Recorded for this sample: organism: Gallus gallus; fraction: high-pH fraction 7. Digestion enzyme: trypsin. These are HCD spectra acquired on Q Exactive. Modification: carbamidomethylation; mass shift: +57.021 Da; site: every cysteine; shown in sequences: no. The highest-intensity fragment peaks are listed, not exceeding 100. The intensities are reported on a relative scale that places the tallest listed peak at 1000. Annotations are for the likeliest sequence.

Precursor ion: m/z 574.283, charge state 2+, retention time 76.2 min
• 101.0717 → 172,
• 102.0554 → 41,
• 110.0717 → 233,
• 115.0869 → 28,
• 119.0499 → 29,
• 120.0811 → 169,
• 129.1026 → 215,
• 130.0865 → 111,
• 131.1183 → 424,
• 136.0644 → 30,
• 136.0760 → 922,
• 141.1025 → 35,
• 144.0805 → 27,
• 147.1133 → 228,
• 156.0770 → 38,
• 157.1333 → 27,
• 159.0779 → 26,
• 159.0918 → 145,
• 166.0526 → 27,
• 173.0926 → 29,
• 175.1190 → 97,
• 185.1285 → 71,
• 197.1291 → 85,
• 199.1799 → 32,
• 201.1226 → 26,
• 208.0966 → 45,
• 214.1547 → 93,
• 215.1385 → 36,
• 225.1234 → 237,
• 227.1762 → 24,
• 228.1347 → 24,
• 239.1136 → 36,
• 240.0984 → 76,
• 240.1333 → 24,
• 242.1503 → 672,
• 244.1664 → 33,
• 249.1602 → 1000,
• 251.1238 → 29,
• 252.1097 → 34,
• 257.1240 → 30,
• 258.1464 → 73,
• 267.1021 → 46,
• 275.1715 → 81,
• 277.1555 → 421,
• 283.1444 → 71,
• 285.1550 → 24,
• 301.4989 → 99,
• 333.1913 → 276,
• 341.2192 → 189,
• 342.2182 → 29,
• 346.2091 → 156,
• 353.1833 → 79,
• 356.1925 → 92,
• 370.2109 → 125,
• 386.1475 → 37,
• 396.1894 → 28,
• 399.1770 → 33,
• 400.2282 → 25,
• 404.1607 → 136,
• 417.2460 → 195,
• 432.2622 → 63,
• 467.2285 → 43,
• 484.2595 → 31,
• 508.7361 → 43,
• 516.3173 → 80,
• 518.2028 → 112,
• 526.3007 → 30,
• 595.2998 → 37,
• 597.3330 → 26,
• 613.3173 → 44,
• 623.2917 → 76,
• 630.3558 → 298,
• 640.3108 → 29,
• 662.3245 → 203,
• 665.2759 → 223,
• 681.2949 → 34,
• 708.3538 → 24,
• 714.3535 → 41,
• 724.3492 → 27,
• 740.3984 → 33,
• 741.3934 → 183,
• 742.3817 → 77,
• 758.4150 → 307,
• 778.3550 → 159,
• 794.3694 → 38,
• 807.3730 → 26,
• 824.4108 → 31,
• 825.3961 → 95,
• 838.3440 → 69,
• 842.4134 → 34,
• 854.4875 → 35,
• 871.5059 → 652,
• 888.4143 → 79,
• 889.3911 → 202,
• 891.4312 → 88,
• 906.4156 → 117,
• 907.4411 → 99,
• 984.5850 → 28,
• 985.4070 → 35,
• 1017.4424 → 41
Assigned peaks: 166.0526 is y1 +M[Oxidation]; 267.1021 is y2 +T; 404.1607 is y3 +H; 518.2028 is y4 +N; 665.2759 is y5 +F; 778.3550 is y6 +L; 906.4156 is y7 +Q; 242.1503 is b2 +LQ; 370.2109 is b3 +Q; 630.3558 is b5 +LF; 102.0554 is y1-CH4SO; 386.1475 is y3-H2O; 714.3535 is y6-CH4SO; 842.4134 is y7-CH4SO; 888.4143 is y7-H2O; 889.3911 is y7-NH3; 1017.4424 is y8-NH3; 508.7361 is y8-H2O^2; 225.1234 is b2-NH3; 353.1833 is b3-NH3; 214.1547 is a2; 342.2182 is a3; 399.1770 is int(FNH); 101.0717 is immonium Q; 110.0717 is immonium H; 120.0811 is immonium F
Rank 1: LQQLFNHTM[Oxidation] (0.99)
Mods: oxidation on M9
Chemical formula: C50H78N14O15S
Share of listed intensity explained: 30%